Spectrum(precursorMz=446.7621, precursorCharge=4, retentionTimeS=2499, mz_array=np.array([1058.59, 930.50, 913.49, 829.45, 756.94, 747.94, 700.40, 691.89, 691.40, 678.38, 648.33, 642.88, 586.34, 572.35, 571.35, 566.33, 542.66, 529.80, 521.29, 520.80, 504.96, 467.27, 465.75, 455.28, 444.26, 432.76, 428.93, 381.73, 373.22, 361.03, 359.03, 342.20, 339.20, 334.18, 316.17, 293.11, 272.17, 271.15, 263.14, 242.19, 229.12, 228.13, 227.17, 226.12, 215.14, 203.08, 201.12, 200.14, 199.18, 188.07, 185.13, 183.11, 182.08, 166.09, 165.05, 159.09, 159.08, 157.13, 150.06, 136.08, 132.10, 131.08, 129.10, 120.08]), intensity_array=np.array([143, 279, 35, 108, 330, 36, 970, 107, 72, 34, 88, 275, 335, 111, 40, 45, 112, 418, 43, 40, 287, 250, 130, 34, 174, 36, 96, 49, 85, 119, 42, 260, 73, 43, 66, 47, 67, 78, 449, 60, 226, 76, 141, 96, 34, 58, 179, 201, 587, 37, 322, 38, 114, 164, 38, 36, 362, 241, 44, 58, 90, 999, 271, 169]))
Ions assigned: 131.08 [a2+], 157.13 [internal AI-CO], 159.08 [b2+], 185.13 [internal AI], 199.18 [internal II-CO], 200.14 [internal KA], 201.12 [internal ID-CO], 227.17 [internal II], 229.12 [internal ID], 242.19 [internal IK], 272.17 [y2+], 342.20 [internal IID], 373.22 [y3+], 428.93 [y11+++], 444.26 [y4+], 455.28 [internal IIDL], 465.75 [y8++], 467.27 [y12+++], 504.96 [b14+++], 520.80 [y9-H2O++], 521.29 [y9-NH3++], 529.80 [y9++], 542.66 [y14+++], 566.33 [y15+++], 572.35 [y5+], 586.34 [y10++], 642.88 [y11++], 691.40 [y12-H2O++], 691.89 [y12-NH3++], 700.40 [y12++], 747.94 [b14-H2O++], 756.94 [b14++], 829.45 [y7+], 930.50 [y8+], 1058.59 [y9+]
Suggested sequence: SAIIDLIKTQEKATPR
Posterior probability: 0.99
Mods: none | Chemical formula: C78H138N22O25 | Theoretical neutral mass: 1783.0203 Da | Matched intensity: 76% | Bonds covered: 12 of 15 | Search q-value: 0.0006 | Protein's organism: Homo sapiens | Cleavage: one end was not made by the enzyme | Residues the ladder does not order: Q10-E11, P15-R16

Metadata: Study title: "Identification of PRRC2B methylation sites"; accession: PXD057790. The sample is from Homo sapiens. Anti-HA immunoprecipitation from HEK 293T cells; S-trap digestion with chymotrypsin, reduction and alkylation, Oasis HLB cleanup; nanoAcquity nanoLC on Q Exactive Plus, DDA Top10; Proteome Discoverer search for arginine methylation. Sample conditions: strain: HEK 293T; extract: chymotrypsin digest. The digest was prepared with chymotrypsin. MS/MS fragmentation: HCD.